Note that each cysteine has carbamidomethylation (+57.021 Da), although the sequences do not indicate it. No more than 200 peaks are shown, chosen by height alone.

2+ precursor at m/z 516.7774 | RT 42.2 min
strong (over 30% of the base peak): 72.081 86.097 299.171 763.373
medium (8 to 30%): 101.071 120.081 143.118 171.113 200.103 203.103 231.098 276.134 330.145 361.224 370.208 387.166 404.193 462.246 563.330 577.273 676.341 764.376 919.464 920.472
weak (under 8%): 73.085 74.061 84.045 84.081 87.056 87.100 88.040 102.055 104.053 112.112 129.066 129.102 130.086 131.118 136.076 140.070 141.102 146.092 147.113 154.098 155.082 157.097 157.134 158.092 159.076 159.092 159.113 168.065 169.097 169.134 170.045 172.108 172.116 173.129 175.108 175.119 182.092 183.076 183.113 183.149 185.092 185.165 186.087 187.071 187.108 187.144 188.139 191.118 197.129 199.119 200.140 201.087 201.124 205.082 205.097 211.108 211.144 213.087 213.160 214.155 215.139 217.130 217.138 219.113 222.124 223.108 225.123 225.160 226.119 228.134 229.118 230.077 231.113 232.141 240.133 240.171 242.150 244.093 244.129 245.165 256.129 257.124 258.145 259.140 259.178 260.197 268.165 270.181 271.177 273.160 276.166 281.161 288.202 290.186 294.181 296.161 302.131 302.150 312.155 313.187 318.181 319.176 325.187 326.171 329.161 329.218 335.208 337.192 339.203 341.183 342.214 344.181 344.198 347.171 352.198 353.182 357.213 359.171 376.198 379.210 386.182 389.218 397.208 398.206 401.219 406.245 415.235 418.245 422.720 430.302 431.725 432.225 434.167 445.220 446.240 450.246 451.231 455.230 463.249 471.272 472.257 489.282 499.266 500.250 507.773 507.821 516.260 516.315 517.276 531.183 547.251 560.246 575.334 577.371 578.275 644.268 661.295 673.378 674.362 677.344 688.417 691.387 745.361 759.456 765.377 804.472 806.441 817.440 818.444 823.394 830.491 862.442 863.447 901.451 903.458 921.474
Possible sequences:
#1 LGVSVDWTR [99%]
Modifications: none; Calculated mass: 1031.5400 Da; Explained intensity: 49%; Protein: Valine--tRNA ligase (valS, Q55522); Order not shown by the fragments: none
Marked peaks: y1 = 175.119; y2 = 276.166; y3 = 462.246; y4 = 577.273; y5 = 676.341; y6 = 763.373; y7 = 862.442; y7²⁺ = 431.725; y8 = 919.464; b2 = 171.113; b3 = 270.181; b4 = 357.213; y1-NH3 = 158.092; y2-NH3 = 259.140; y3-NH3 = 445.220; y4-NH3 = 560.246; y6-H2O = 745.361; y7-H2O²⁺ = 422.720; y8-H2O = 901.451; y8-H2O²⁺ = 451.231; b4-H2O = 339.203; a2 = 143.118; a4 = 329.218; precursor-H2O²⁺ = 507.773; int GV-CO = 129.102; int GV = 157.097; int VS-CO = 159.113; int VS-H2O = 169.097; int VS = 187.108; int GVS-H2O = 226.119; int GVS = 244.129; V immonium = 72.081; T immonium = 74.061; L/I immonium = 86.097; D immonium = 88.040; W immonium = 159.092; V immonium+i = 73.085; L/I immonium+i = 87.100; b2+i = 172.116; y7²⁺+i = 432.225; y3+i = 463.249; y4+i = 578.275; y5+i = 677.344; y6+i = 764.376; y6+2i = 765.377; y7+i = 863.447; y8+i = 920.472; y8+2i = 921.474

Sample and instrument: The specimen is from Synechocystis sp. PCC 6803 substr. GT-I. The study asks why oscillating transcription under day-night cycles does not translate into oscillating protein levels in cyanobacteria. Synechocystis sp. PCC 6803 was grown in a turbidostat photobioreactor under an artificial sinusoidal day-night light regime and sampled at five diurnal time points in duplicate. The runs are the shotgun proteomics layer of a transcriptome, translatome and proteome comparison. Experimental condition: strain: PCC 6803 substrain GT-I; material: cells; medium: BG-11; setting: turbidostat photobioreactor, artificial day-night light regime, 7% CO2. Enzyme used for proteolysis: trypsin. Fragmentation by HCD; spectra measured on Q Exactive HF.